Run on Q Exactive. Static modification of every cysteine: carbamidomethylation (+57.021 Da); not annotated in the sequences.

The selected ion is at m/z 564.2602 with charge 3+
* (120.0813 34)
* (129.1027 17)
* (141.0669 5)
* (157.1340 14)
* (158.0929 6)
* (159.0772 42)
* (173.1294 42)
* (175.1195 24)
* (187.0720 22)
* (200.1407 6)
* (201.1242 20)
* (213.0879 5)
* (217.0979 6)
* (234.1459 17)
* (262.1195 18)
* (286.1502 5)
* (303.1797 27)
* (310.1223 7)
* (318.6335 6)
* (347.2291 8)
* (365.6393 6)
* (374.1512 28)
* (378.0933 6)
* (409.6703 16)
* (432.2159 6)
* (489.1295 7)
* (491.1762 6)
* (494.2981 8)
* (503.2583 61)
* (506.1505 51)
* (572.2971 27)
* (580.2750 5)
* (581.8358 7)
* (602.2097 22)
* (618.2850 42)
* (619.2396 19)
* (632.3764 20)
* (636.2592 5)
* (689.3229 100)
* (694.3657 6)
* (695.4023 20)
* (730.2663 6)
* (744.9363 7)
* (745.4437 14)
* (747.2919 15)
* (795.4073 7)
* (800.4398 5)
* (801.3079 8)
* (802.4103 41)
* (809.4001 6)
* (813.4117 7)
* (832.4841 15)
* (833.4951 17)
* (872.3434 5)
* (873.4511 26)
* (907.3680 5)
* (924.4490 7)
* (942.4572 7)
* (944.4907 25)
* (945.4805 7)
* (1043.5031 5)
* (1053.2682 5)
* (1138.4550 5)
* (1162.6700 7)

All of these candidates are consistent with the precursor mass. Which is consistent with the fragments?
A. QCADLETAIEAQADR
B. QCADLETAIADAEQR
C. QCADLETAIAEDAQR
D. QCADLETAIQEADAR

Option B, QCADLETAIADAEQR. Matched b and y fragment ions: 4 for A, 8 for B, 6 for C and 5 for D.

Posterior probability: 0.99
Labelled peaks: 175.1195 -> y1 | 303.1797 -> y2 | 432.2159 -> y3 | 503.2583 -> y4 | 618.2850 -> y5 | 689.3229 -> y6 | 802.4103 -> y7 | 873.4511 -> y8 | 158.0929 -> y1-17 | 286.1502 -> y2-17 | 801.3079 -> b7-17 | 872.3434 -> b8-17